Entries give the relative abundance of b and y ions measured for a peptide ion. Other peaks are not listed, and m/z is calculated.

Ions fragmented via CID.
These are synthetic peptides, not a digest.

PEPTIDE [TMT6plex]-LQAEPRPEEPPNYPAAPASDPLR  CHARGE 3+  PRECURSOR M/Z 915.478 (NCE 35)
343.254 3 b1
385.256 30 y3
462.777 1 b6++
471.313 4 b2
542.350 4 b3
575.825 6 b8++
640.346 22 b9++
671.393 36 b4
688.872 1 b10++
733.375 5 y14++
755.405 5 y7
768.445 1 b5
794.420 7 b12++
826.442 3 y8
862.418 18 y16++
875.952 15 b13++
897.479 6 y9
924.546 2 b6
959.997 9 b15++
994.532 11 y10
995.515 22 b16++
1037.521 48 y19++
1079.560 2 b18++
1123.076 2 b19++
1137.561 3 y21++
1150.642 2 b8
1157.595 2 y11
1180.590 100 b20++
1201.590 5 y22++
1229.116 1 b21++
1271.638 2 y12
1279.684 8 b9
1285.658 2 b22++
1368.691 1 y13
1465.743 17 y14
1594.786 1 y15
1750.896 4 b13
1820.881 2 y17
1990.023 1 b16

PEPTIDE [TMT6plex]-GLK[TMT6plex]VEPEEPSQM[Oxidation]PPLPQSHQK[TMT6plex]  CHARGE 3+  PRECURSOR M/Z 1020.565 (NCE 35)
376.276 9 y1
477.272 15 y6++
493.326 13 b5++
504.334 9 y2
533.814 2 y7++
582.340 4 y8++
606.374 11 b7++
630.867 100 y9++
641.393 9 y3
670.895 30 b8++
704.384 9 y10++
719.421 6 b9++
728.425 15 y4
757.534 6 b3
762.937 9 b10++
811.930 2 y12++
826.967 53 b11++
856.602 11 b4
860.456 34 y13++
900.484 68 b12++
924.977 6 y14++
949.011 4 b13++
953.537 81 y6
985.645 38 b5
989.499 15 y15++
997.537 2 b14++
1038.025 4 y16++
1054.079 9 b15++
1066.621 6 y7
1163.673 17 y8
1166.635 4 b17++
1211.740 13 b7
1260.726 83 y9
1278.680 4 b19++
1340.783 43 b8
1342.710 13 b20++
1407.762 6 y10
1524.867 4 b10
1652.926 9 b11
1719.905 2 y13
1799.961 15 b12

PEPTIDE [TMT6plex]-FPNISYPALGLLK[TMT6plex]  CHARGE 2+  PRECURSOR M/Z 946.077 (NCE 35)
376.276 45 y1
377.239 64 b1
474.291 1 b2
489.360 27 y2
588.334 19 b3
602.444 11 y3
659.465 52 y4
701.418 35 b4
757.961 6 y12++
772.549 29 y5
788.450 42 b5
843.586 9 y6
940.639 8 y7
951.514 13 b6
1048.567 1 b7
1103.703 34 y8
1119.604 12 b8
1190.735 57 y9
1232.688 17 b9
1289.709 8 b10
1303.819 8 y10
1402.793 12 b11
1417.862 5 y11
1514.914 100 y12
1515.877 74 b12

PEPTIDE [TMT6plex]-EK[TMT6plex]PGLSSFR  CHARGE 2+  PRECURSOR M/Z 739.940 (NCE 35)
322.187 2 y2
359.213 14 b1
409.219 2 y3
435.776 2 b4++
492.318 5 b5++
496.251 5 y4
535.834 5 b6++
560.837 100 y8++
579.350 12 b7++
609.336 3 y5
652.884 28 b8++
666.357 5 y6
716.471 45 b2
763.410 43 y7
870.545 1 b4
983.629 5 b5
1070.661 3 b6
1120.668 20 y8
1157.693 5 b7
1304.761 21 b8

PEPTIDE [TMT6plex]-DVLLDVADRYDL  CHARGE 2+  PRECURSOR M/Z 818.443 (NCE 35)
345.197 11 b1
444.266 9 b2
540.272 2 y9++
557.350 11 b3
566.293 22 y4
596.814 1 y10++
613.851 13 b9++
646.348 3 y11++
670.434 10 b4
681.320 6 y5
695.382 6 b10++
752.896 100 b11++
785.461 71 b5
851.426 40 y7
884.529 11 b6
955.566 6 b7
966.453 8 y8
1070.593 22 b8
1079.537 8 y9
1192.621 8 y10
1291.689 9 y11
1389.758 2 b10

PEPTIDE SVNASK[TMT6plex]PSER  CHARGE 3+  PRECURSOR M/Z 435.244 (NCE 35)
175.119 3 y1
187.108 14 b2
244.627 2 y4++
301.151 4 b3
372.188 7 b4
391.194 13 y3
408.742 45 b6++
423.256 11 y5++
457.269 1 b7++
459.220 1 b5
466.772 15 y6++
488.246 70 y4
502.290 17 y7++
559.312 100 y8++
565.306 2 b9++

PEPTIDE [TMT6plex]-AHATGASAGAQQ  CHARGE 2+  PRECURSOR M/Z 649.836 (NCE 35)
275.135 4 y2
346.172 1 y3
369.708 3 b6++
403.194 3 y4
413.224 3 b7++
438.266 5 b2
448.743 5 b8++
474.231 7 y5
477.254 26 b9++
509.303 6 b3
512.772 30 b10++
561.263 6 y6
576.802 100 b11++
610.351 6 b4
632.300 17 y7
667.372 3 b5
689.321 2 y8
738.410 15 b6
790.369 2 y9
825.442 9 b7
861.406 3 y10
896.479 13 b8
953.500 7 b9
1024.537 22 b10
1152.596 6 b11

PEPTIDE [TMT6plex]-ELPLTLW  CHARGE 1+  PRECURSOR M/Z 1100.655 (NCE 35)
359.213 17 b1
472.297 52 b2
569.350 8 b3
629.366 14 y5
682.434 32 b4
742.450 9 y6
783.481 74 b5
896.565 100 b6

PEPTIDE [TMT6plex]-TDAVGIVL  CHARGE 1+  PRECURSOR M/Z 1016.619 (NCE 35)
331.218 2 b1
446.245 27 b2
517.282 19 b3
616.350 30 b4
673.372 45 b5
786.456 100 b6
885.524 99 b7

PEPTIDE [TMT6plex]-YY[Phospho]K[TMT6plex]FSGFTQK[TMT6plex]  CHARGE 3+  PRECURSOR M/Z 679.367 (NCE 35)
376.276 37 y1
376.729 6 y4++
393.234 12 b1
448.756 2 y6++
497.264 9 b3++
504.334 30 y2
522.290 2 y7++
570.798 31 b4++
605.382 100 y3
614.314 21 b5++
636.263 8 b2
642.825 22 b6++
700.919 13 y8++
716.359 50 b7++
752.450 26 y4
766.883 9 b8++
809.472 44 y5
822.434 38 y9++
830.912 30 b9++
896.504 34 y6
993.521 1 b3
1043.572 9 y7
1140.589 3 b4
1284.643 1 b6
1431.711 2 b7